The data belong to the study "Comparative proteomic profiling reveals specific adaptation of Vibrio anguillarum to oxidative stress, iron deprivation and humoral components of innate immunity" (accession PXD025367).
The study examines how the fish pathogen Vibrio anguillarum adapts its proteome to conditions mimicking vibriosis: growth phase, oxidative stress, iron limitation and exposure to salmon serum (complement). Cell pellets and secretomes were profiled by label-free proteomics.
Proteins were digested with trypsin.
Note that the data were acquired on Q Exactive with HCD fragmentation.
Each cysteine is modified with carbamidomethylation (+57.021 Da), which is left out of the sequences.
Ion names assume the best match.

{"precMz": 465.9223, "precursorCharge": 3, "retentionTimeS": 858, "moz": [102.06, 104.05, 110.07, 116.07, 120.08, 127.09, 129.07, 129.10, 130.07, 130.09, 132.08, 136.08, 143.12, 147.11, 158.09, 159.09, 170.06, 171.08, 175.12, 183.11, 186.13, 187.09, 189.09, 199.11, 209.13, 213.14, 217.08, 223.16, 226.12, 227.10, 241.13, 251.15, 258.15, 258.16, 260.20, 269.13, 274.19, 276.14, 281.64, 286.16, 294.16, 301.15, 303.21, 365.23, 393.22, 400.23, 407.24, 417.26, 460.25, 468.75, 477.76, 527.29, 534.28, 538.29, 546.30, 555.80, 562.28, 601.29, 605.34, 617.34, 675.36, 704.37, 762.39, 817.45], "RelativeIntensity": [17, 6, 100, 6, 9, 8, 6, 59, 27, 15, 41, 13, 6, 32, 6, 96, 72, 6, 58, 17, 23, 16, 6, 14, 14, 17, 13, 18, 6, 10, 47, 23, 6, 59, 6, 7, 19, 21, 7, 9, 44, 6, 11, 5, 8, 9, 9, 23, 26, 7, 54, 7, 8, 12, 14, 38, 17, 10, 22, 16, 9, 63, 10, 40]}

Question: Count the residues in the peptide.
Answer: 12 amino acid residues.

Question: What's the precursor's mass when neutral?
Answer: Multiplying (m/z − 1.00728) by 3 gives a neutral mass of 1394.745 Da.

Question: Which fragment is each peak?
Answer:
E immonium 102.06
H immonium 110.07
y1-NH3 158.09
W immonium 159.09
y1 175.12
y3++ 209.13
int(HL-CO) 223.16
int(HL) 251.15
a2 258.16
b2 286.16
int(GVH) 294.16
y2 303.21
int(VGVH) 393.22
y3-NH3 400.23
int(GVHL) 407.24
y3 417.26
parent-NH3+++ 460.25
y8-H2O++ 468.75
y8++ 477.76
y9++ 527.29
y4 546.30
y10++ 555.80
y11++ 605.34
y5 617.34
y6 704.37
y7 817.45

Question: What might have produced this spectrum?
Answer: {"WVGVHLSAENKR": "high, 99%"}

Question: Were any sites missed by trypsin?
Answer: 1 skipped, after K11.

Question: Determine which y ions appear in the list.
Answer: y1, y2, y3, y4, y5, y6, y7, y8, y9, y10 and y11.

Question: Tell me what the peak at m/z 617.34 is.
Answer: It is y5 at m/z 617.34: the last 5 residues (AENKR), charge 1+.